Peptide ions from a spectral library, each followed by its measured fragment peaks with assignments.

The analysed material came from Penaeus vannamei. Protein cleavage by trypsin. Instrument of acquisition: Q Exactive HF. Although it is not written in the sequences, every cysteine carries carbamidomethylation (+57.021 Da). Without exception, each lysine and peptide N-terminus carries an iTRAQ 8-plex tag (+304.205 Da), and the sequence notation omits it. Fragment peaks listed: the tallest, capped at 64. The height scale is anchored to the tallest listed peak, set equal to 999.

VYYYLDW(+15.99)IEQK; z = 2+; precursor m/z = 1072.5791
{110.0717, 121}
{136.0758, 151} = imm(Y)
{139.0863, 109}
{141.0927, 142}
{143.1004, 179}
{143.1094, 158}
{145.0994, 466}
{145.1099, 83}
{147.1097, 104}
{149.1162, 98}
{156.0762, 61}
{157.0971, 108}
{159.0912, 60} = imm(W)
{163.1109, 145}
{175.0862, 70}
{175.1189, 123}
{201.1230, 64}
{201.1818, 522}
{203.1842, 154}
{205.1905, 109}
{219.1922, 394}
{221.1930, 99}
{223.2007, 106}
{253.0791, 245}
{270.1589, 70}
{298.1555, 71}
{301.4128, 63}
{304.2252, 104}
{305.2086, 386}
{323.2159, 80}
{344.1629, 64}
{376.2340, 178}
{376.2904, 183} = a1
{400.2164, 83}
{403.2762, 77}
{404.2776, 999} = b1
{451.3152, 404} = y1
{489.3257, 198}
{539.3526, 115} = a2
{555.2549, 67}
{561.3567, 56}
{562.3485, 127} = y2-NH3
{567.3422, 439} = b2
{579.3801, 129} = y2
{602.4124, 194}
{673.4542, 226}
{690.4011, 62} = y3-H2O
{702.4173, 126} = a3
{708.4175, 117} = y3
{730.4049, 329} = b3
{772.5186, 154}
{787.3789, 55}
{821.5037, 55} = y4
{865.4708, 95} = a4
{886.5632, 209}
{893.4700, 241} = b4
{950.5533, 57}
{1005.5663, 448} = y5-H2O
{1023.5806, 88} = y5
{1044.6556, 140}
{1121.5797, 492} = b6
{1138.6088, 53} = y6
{1324.6721, 55}
{1839.9307, 55}
How sure: fairly confident

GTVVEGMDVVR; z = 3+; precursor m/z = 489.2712
{102.0554, 238} = imm(E)
{104.0534, 115} = imm(M)
{110.0712, 40}
{143.1011, 64}
{145.0991, 79}
{153.1089, 126}
{158.0922, 49} = y1-NH3
{160.0871, 44}
{161.0742, 45}
{163.1105, 39}
{171.0765, 56}
{171.1491, 58} = internal VV-CO
{175.1193, 397} = y1
{183.1494, 45}
{187.1070, 49} = internal DV-CO
{199.1433, 40} = internal VV
{201.1237, 130} = internal TV
{201.1819, 140}
{215.1020, 41} = internal DV
{219.0790, 45}
{219.1936, 147}
{223.1385, 47}
{229.1183, 102} = internal VE
{229.1548, 761}
{245.0919, 40}
{257.1602, 127} = y2-NH3
{258.6739, 51}
{262.1182, 72}
{272.6722, 67}
{274.1872, 190} = y2
{300.1012, 66}
{304.0960, 90} = internal GMD
{305.2115, 88} = tag ion
{362.2319, 207} = b1
{373.2560, 445} = y3
{375.1685, 44}
{376.2425, 59}
{403.1613, 50} = internal GMDV
{404.2789, 103}
{415.1281, 89}
{419.2499, 135}
{435.2847, 97} = a2
{445.2701, 521} = b2-H2O
{451.3157, 176}
{462.2802, 58}
{463.2799, 783} = b2
{471.2612, 41} = y4-NH3
{516.3439, 56}
{518.3223, 114}
{532.3378, 187}
{534.3548, 223} = a3
{544.3381, 229} = b3-H2O
{561.3492, 67}
{562.3490, 999} = b3
{580.3601, 66}
{619.3255, 127} = y5
{645.4191, 49}
{661.4182, 240} = b4
{676.3460, 775} = y6
{774.4606, 53}
{787.3765, 184} = y7-H2O
{805.3889, 572} = y7
{847.4772, 55} = b6
{904.4559, 196} = y8
How sure: confident

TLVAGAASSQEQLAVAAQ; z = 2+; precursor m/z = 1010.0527
{110.0716, 413}
{133.0432, 140}
{136.0757, 360}
{141.0932, 220}
{145.0996, 167}
{147.0765, 494} = y1
{147.1098, 225}
{149.1165, 144}
{175.1189, 290}
{201.1821, 238}
{203.1836, 257}
{205.1903, 167}
{218.1133, 239} = y2
{219.1927, 191}
{221.1942, 220}
{223.2006, 141}
{242.1498, 151}
{258.1089, 194}
{305.2079, 192}
{323.2181, 145}
{357.2148, 177}
{385.7233, 221}
{406.2031, 139}
{406.2567, 272} = b1
{409.2594, 164}
{427.2434, 145}
{436.2481, 302}
{444.7743, 221}
{451.3132, 255}
{477.2339, 999}
{488.2917, 155}
{491.7621, 231}
{500.7690, 724}
{519.3429, 219} = b2
{548.3666, 165}
{568.3041, 226}
{576.3597, 637}
{582.3024, 344}
{592.2692, 356}
{618.4107, 462} = b3
{632.8249, 154}
{646.8218, 726}
{660.3581, 410}
{689.4494, 294} = b4
{705.3515, 351}
{713.4202, 322}
{728.3542, 166}
{746.4717, 143} = b5
{756.8644, 157}
{780.9305, 354}
{791.3737, 133}
{817.5073, 343} = b6
{868.4164, 574}
{888.5454, 488} = b7
{975.5817, 269} = b8
{981.5026, 545}
{1000.5378, 179}
{1094.5896, 163}
{1181.6230, 174}
{1190.6638, 129} = b10
{1268.6438, 188}
{1292.6364, 154}
{1319.7106, 156} = b11
{1572.7407, 150}
How sure: confident

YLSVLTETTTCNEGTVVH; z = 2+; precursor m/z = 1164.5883
{110.0715, 336} = imm(H)
{136.0756, 41} = imm(Y)
{139.0862, 39}
{141.0929, 222}
{143.1008, 45}
{145.0988, 65}
{147.1095, 186}
{156.0766, 999} = y1
{159.1033, 56}
{175.1191, 160}
{201.1814, 90}
{203.1833, 203}
{219.1927, 68}
{221.1938, 127}
{237.1346, 76} = y2-H2O
{244.0921, 47} = internal NE
{253.0782, 67}
{255.1448, 372} = y2
{275.0808, 41} = internal CN
{305.2075, 142}
{354.2141, 79} = y3
{404.1243, 40} = internal CNE
{418.2925, 41}
{432.2580, 96}
{440.2740, 171} = a1
{451.3170, 43}
{452.2771, 84}
{455.2618, 40} = y4
{468.2695, 610} = b1
{512.2822, 96} = y5
{546.8148, 38}
{553.3618, 72} = a2
{561.2946, 70}
{581.3539, 306} = b2
{647.8633, 43}
{650.3757, 177} = b3-H2O
{668.3848, 281} = b3
{698.3870, 42}
{717.3902, 294}
{739.4651, 61} = a4
{749.4438, 145} = b4-H2O
{767.4554, 251} = b4
{880.5388, 263} = b5
{896.4657, 258}
{908.9464, 39}
{915.4033, 42} = y8
{949.4955, 38}
{963.5666, 75} = b6-H2O
{981.5903, 75} = b6
{1092.6251, 54} = b7-H2O
{1110.6294, 131} = b7
{1135.1079, 65}
{1135.5940, 53}
{1146.5865, 40}
{1147.6099, 62}
{1156.1158, 114}
{1156.6102, 200}
{1157.0902, 79}
{1211.6730, 75} = b8
{1218.5396, 43} = y11
{1277.6799, 42}
{1294.7126, 46} = b9-H2O
{1433.7729, 121}
{1561.7089, 49} = y14
How sure: confident

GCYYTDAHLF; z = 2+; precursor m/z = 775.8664
{101.0714, 31}
{110.0715, 999} = imm(H)
{130.0651, 56}
{136.0758, 353} = imm(Y)
{139.0863, 60}
{141.0927, 144}
{143.0989, 71}
{145.0989, 118}
{145.1099, 41}
{147.1098, 135}
{149.1164, 68}
{156.0763, 55}
{157.0964, 46}
{159.0903, 100}
{159.1046, 72}
{161.1101, 42}
{163.1106, 68}
{169.0972, 87}
{175.1191, 149}
{183.1491, 39}
{201.1825, 228}
{203.1837, 238}
{205.1899, 79}
{209.1037, 84}
{211.1435, 37}
{215.1386, 33}
{217.0813, 39}
{219.1927, 187}
{221.1938, 187}
{223.1545, 37}
{223.2002, 64}
{229.1182, 42}
{249.1598, 245}
{251.1484, 76}
{253.0784, 125}
{277.1543, 201}
{282.1796, 31}
{293.1133, 44}
{305.2069, 128}
{323.2182, 114}
{362.2314, 54} = b1
{376.2420, 35}
{397.2081, 49}
{404.2748, 56}
{406.1973, 100}
{416.2260, 37} = y3
{418.2952, 61}
{420.2328, 38}
{440.2749, 39}
{451.3130, 267}
{457.2517, 31}
{462.1156, 36}
{464.1126, 56}
{501.2769, 34}
{522.2619, 58} = b2
{548.3696, 95}
{622.7854, 73}
{636.7836, 67} = b8^2
{685.3229, 113} = b3
{731.3622, 53}
{848.3875, 72} = b4
{1064.4645, 261} = b6
{1135.5021, 264} = b7
{1248.6241, 44}
How sure: confident

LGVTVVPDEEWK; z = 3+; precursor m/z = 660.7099
{101.0712, 129}
{102.0554, 174} = imm(E)
{110.0716, 174}
{130.0649, 97}
{136.0757, 455}
{139.0864, 121}
{141.0930, 230}
{143.1004, 94}
{145.0998, 128}
{147.1095, 234}
{149.1164, 145}
{153.1068, 97}
{157.0968, 100}
{159.0912, 322} = imm(W)
{166.0861, 646}
{175.1189, 187}
{185.0918, 137}
{189.0870, 102}
{198.0869, 97}
{201.1826, 194}
{203.1834, 405}
{205.1902, 236}
{213.0865, 354}
{216.0976, 113}
{219.1932, 261}
{221.1939, 493}
{223.2005, 285}
{226.0822, 189}
{235.1066, 165}
{243.1083, 102}
{263.1383, 330}
{305.2068, 329}
{313.1534, 192}
{323.2164, 999}
{329.2115, 294}
{338.2164, 126}
{342.1285, 209} = internal PDE
{355.1229, 204}
{372.1505, 107}
{378.7443, 124}
{418.2906, 627} = b1
{420.2335, 96}
{426.1611, 135}
{437.2487, 105}
{451.3127, 759} = y1
{471.1752, 151}
{475.3124, 199} = b2
{517.3601, 157}
{554.2802, 129} = y6^2
{562.3469, 191}
{574.3803, 421} = b3
{637.3902, 357} = y2
{657.4166, 410} = b4-H2O
{675.4283, 480} = b4
{710.3459, 209}
{756.4847, 244} = b5-H2O
{774.4951, 469} = b5
{824.4012, 103}
{873.5665, 366} = b6
{895.4777, 94} = y4
{909.4737, 130}
{916.5370, 210}
{953.4343, 260}
{1107.5581, 374} = y6
How sure: confident